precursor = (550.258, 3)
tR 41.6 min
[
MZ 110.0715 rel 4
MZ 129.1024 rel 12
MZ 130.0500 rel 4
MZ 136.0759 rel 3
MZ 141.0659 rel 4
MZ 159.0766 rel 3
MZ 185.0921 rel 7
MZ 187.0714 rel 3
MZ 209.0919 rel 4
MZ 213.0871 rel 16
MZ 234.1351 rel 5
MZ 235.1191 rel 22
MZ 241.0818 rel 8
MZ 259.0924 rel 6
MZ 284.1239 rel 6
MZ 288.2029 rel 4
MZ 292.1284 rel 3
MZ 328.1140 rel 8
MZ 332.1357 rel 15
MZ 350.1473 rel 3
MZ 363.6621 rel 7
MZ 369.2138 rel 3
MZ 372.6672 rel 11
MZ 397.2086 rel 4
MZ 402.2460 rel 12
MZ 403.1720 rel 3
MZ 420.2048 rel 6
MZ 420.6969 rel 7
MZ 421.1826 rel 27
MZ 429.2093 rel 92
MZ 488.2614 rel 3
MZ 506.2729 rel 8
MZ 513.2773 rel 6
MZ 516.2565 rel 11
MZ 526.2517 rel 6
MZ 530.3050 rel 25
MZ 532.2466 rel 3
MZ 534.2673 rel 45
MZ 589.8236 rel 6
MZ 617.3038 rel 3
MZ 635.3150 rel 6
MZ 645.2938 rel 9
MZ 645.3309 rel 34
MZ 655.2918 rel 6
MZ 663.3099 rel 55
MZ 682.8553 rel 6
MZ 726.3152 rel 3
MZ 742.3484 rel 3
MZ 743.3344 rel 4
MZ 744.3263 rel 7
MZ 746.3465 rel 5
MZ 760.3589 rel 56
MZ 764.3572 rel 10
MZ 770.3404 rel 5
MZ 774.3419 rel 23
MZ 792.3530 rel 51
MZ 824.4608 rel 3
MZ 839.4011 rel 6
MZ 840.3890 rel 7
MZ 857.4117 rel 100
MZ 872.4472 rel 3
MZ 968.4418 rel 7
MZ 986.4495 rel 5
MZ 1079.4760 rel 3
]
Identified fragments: 288.2029 is y2 +RI | 402.2460 is y3 +N | 530.3050 is y4 +Q | 645.3309 is y5 +D | 760.3589 is y6 +D | 857.4117 is y7 +P | 429.2093 is y7^2 | 986.4495 is y8 +E | 235.1191 is b2 +HP | 350.1473 is b3 +D | 421.1826 is b4 +A | 534.2673 is b5 +L | 663.3099 is b6 +E | 792.3530 is b7 +E | 513.2773 is y4-NH3 | 742.3484 is y6-H2O | 743.3344 is y6-NH3 | 839.4011 is y7-H2O | 840.3890 is y7-NH3 | 420.2048 is y7-H2O^2 | 420.6969 is y7-NH3^2 | 968.4418 is y8-H2O | 332.1357 is b3-H2O | 403.1720 is b4-H2O | 516.2565 is b5-H2O | 645.2938 is b6-H2O | 774.3419 is b7-H2O | 506.2729 is a5 | 635.3150 is a6 | 764.3572 is a7 | 159.0766 is int DA-CO | 185.0921 is int PD-CO | 187.0714 is int DA | 213.0871 is int PD | 241.0818 is int EE-H2O | 259.0924 is int EE | 284.1239 is int PDA | 328.1140 is int PDD | 397.2086 is int PDAL | 526.2517 is int PDALE | 655.2918 is int PDALEE | 726.3152 is int PDDQNR | 110.0715 is immonium H
Leading candidate: HPDALEEPDDQNRI
ID confidence: 0.99
PTMs: none
Formula: C68H105N21O27
Bond coverage: 11 of 13
Protein match: Low affinity immunoglobulin gamma Fc region receptor II-b (FCGR2B, P31994)
Residues: 297-310
Measured neutral mass: 1647.752 Da
Residues whose order the peaks leave open: H1-P2, R13-I14

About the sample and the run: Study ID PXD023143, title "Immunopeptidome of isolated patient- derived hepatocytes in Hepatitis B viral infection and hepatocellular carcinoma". The sample analysed here came from Homo sapiens. Recorded for this sample: extract: HLA-I bound peptides (immunoprecipitation). Protease treatment was omitted before the peptides were measured. Note that the data were acquired on Orbitrap Fusion Lumos with HCD fragmentation.